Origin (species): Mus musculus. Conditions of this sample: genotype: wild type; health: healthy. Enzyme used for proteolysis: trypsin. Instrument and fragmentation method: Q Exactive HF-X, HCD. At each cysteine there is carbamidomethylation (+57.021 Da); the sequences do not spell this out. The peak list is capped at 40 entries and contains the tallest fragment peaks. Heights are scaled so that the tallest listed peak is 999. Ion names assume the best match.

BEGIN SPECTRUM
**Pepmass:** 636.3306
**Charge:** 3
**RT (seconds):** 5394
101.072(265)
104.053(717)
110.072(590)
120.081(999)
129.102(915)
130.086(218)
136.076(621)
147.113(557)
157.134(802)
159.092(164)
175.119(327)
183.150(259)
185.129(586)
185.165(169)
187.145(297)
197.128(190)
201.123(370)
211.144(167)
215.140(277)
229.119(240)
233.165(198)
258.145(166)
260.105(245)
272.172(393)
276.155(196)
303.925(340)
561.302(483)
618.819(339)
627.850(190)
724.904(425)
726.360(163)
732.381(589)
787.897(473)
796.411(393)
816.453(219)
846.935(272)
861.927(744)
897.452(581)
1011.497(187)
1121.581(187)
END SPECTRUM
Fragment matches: 147.113: y1 +K | 276.155: y2 +E | 1121.581: y9 | 561.302: y9++ | 618.819: y10++ +N[+0.9840] | 732.381: y12++ +NL | 796.411: y13++ +Q | 861.927: y14++ +M | 897.452: y15++ +A | 185.129: b2 +LA | 129.102: y1-H2O | 130.086: y1-NH3 | 258.145: y2-H2O | 787.897: y13-NH3++ | 157.134: a2 | 201.123: int. LN[+0.9840]-CO | 229.119: int. LN[+0.9840] | 260.105: int. MQ | 101.072: imm. Q | 104.053: imm. M | 136.076: imm. Y
Candidate peptides:
1. LAMQNLN[+0.9840]DRLANYLEK (prob. 0.95)
Modified residues: deamidation on N7
Elemental formula: C82H135N23O27S
Intensity explained: 62%
Cleavages seen: 8 of 15
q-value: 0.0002
Protein's organism: Mus musculus
Neutral mass: 1905.970 Da
Order taken from the database: N5-L6, D8-L14